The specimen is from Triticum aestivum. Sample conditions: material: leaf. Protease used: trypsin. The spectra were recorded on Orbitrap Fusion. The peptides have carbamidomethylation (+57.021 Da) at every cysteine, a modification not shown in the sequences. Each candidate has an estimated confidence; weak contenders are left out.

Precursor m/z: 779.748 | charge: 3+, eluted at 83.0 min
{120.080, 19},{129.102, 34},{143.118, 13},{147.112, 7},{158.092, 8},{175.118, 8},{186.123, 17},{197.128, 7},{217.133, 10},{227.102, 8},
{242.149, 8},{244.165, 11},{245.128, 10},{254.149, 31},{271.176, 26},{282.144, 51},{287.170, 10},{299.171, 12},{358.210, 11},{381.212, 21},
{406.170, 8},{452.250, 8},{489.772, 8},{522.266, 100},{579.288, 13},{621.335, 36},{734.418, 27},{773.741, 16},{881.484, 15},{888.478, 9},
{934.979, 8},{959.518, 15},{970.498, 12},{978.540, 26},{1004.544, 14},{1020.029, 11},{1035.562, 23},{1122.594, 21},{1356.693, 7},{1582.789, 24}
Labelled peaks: no ion series assigned
Top hit: unknown